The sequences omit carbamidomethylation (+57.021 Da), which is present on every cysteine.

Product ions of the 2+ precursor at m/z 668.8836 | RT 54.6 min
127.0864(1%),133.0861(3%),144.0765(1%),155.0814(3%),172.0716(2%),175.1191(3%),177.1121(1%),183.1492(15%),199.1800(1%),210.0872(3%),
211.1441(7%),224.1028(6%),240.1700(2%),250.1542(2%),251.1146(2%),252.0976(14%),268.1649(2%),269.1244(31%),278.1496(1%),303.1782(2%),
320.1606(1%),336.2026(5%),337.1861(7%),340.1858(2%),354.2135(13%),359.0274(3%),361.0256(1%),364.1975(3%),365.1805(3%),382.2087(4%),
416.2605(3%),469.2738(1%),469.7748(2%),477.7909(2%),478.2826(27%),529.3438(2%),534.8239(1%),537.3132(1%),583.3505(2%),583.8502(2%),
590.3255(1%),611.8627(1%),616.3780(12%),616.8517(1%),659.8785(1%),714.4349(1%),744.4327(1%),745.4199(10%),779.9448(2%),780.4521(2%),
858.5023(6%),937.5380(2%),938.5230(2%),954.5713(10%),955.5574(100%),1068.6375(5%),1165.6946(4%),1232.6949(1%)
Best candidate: NGPLPLQ(deam)SLLQR
Estimated confidence: 99%
Alternatives: none in contention
Calculated mass: 1335.7510 Da | Precursor error: +1.2 ppm | Stretches of unproven order: none
Peak labels:
GP-CO internal: 127.0864
a2: 144.0765
GP internal: 155.0814
b2: 172.0716
y1: 175.1191
PL-CO internal: 183.1492
PL internal: 211.1441
b3-H2O: 251.1146
b3-NH3: 252.0976
GPL internal: 268.1649
b3: 269.1244
y2: 303.1782
PLQ(deam) internal: 340.1858
a4: 354.2135
b4-H2O: 364.1975
b4-NH3: 365.1805
b4: 382.2087
y3: 416.2605
y8-H2O^2: 469.2738
y8^2: 478.2826
y4: 529.3438
y9^2: 534.8239
y10^2: 583.3505
y10^2 iso1: 583.8502
y11^2: 611.8627
y5: 616.3780
precursor-H2O^2: 659.8785
y6: 745.4199
y7: 858.5023
y8-H2O: 937.5380
y8-NH3: 938.5230
y8: 955.5574
y9: 1068.6375
y10: 1165.6946

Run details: The biological source of the sample is Homo sapiens. Protease for the digest: trypsin. Fragmentation method: HCD.